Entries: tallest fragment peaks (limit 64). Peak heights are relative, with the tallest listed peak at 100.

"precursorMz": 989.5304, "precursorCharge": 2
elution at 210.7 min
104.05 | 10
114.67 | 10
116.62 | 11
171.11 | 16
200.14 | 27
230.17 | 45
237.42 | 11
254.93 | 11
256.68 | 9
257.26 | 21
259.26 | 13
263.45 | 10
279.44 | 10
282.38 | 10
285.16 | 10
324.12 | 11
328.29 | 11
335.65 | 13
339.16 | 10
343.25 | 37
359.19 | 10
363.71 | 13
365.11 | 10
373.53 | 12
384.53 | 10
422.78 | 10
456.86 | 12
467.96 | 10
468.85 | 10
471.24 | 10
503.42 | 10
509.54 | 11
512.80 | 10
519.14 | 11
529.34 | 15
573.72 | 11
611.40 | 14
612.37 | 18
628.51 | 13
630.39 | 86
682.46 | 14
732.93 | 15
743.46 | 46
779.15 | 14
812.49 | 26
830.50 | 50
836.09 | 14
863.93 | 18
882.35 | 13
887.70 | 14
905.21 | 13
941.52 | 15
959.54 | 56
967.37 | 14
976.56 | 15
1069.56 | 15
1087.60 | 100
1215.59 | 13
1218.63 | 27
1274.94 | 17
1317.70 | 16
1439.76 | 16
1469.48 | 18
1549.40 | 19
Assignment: [TMT6plex]-LWTLSEQMVGLNIGST [firm]
Formula: C85[13C]4H145N20[15N]O27S
Monoisotopic mass: 1977.0444 Da
Error: +0.9 ppm
Intensity explained: 49%
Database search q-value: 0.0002
Protein match: Uncharacterized protein (MGAL_10B083027, A0A8B6GMW0)
Residues: 242-257
Taxon: Mytilus galloprovincialis
Interpreted peaks: 104.05: immonium M | 171.11: int(GL) | 230.17: intact tag | 285.16: int(GLN) | 343.25: b1+ | 359.19: y4-H2O+ | 529.34: b2+ | 612.37: b3-H2O+ | 630.39: b3+ | 743.46: b4+ | 812.49: b5-H2O+ | 830.50: b5+ | 941.52: b6-H2O+ | 959.54: b6+ | 1087.60: b7+ | 1218.63: b8+ | 1317.70: b9+

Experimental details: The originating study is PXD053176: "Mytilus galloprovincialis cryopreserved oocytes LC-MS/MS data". Derived from Mytilus galloprovincialis. Sample conditions: material: oocytes; multiplexed conditions: seawater control, DMSO 1.5 M, ethylene glycol 1.5 M, each cryoprotectant with flash freezing or monitored slow freezing; fraction: 7. The protease here was trypsin. Which instrument? LTQ Orbitrap Elite.